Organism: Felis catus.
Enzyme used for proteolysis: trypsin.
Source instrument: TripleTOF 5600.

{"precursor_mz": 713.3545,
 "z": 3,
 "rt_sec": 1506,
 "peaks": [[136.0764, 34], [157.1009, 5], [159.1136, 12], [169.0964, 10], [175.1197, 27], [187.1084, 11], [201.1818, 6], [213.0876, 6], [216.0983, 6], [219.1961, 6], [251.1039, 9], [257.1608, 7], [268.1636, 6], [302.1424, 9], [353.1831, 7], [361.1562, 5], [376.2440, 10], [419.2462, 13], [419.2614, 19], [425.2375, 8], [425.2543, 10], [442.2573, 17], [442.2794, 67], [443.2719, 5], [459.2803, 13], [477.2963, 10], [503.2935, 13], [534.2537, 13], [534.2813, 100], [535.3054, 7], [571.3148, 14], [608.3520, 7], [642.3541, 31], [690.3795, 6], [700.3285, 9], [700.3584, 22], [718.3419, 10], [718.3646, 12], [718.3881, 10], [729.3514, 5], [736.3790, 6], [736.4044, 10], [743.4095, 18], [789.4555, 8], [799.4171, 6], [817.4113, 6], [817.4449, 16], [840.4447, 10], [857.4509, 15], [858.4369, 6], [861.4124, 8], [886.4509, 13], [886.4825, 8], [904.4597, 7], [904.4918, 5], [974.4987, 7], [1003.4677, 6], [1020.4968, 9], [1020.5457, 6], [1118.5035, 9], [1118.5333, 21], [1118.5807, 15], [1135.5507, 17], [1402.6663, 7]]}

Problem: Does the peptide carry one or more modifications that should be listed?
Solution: Yes - an iTRAQ 8-plex tag on the N-terminus.

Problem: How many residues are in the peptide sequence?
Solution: 17 residues long.

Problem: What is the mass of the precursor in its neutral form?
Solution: A neutral mass of 2137.042 Da follows from (m/z − 1.00728) × 3.

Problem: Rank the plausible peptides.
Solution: {"(+304.21)-NDPSVSVDYNTAEPAVR": "secure, 99%"}

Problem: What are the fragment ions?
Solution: b2 = 534.2813, y4 = 442.2794, imm(Y) = 136.0764, y6 = 642.3541, y1 = 175.1197, b4-H2O = 700.3584, b1 = 419.2614, y7 = 743.4095, y10 = 1135.5507, b5 = 817.4449, y8 = 857.4509, b8 = 1118.5807, y5 = 571.3148, b6-H2O = 886.4509, b4 = 718.3646, internal SV-CO = 159.1136, internal SV = 187.1084, y4-NH3 = 425.2543, internal PA = 169.0964, y9 = 1020.4968, y10-NH3 = 1118.5035, y2-NH3 = 257.1608, b6 = 904.4597, b5-H2O = 799.4171, internal NT = 216.0983, internal DP = 213.0876, a4 = 690.3795, y9-NH3 = 1003.4677

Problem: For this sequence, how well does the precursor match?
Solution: Referenced to the computed m/z of 713.3604, the error is -8.3 ppm.

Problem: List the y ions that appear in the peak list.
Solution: y1, y4, y5, y6, y7, y8, y9 and y10.

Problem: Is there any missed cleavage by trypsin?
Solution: No site was missed.